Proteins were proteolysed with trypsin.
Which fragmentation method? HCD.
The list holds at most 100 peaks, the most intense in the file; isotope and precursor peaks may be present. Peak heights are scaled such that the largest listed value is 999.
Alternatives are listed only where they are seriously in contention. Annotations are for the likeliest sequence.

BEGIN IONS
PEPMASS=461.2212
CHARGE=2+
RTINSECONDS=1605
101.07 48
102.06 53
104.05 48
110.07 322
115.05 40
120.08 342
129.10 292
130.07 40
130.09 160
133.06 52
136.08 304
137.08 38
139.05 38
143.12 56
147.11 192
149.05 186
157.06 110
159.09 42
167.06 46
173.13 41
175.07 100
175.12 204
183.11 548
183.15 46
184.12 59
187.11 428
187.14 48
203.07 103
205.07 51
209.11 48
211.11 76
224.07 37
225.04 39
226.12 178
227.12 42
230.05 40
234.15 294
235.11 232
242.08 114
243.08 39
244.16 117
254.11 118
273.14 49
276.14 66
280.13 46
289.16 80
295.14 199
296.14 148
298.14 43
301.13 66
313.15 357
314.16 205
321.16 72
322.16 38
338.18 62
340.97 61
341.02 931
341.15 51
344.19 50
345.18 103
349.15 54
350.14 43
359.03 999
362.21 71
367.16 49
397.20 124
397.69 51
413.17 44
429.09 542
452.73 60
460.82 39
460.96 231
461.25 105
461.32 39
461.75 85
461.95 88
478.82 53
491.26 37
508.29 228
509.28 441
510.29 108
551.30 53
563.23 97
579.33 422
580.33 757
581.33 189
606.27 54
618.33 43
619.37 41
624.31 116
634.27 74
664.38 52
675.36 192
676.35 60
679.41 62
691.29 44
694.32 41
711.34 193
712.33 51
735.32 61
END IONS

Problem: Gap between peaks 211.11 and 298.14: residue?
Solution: Measured gap 87.03 versus residue mass 87.03: a match to serine (S).

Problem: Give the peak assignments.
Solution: 183.11 a2+ | 120.08 immonium F | 234.15 y2+ | 129.10 y1-H2O+ | 711.34 y6+ | 147.11 y1+ | 130.09 y1-NH3+ | 397.20 y7-NH3++ | 624.31 y5+ | 345.18 y3-NH3+ | 211.11 b2+ | 362.21 y3+ | 184.12 a2+ 13C | 397.69 y7-NH3++ 13C | 344.19 y3-H2O+ | 101.07 immonium Q | 280.13 b3-H2O+ | 413.17 b4+ | 298.14 b3+ | 491.26 y4-H2O+

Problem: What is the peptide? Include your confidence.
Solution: [-17.0265]-QVSDFQSK (very high, 99%)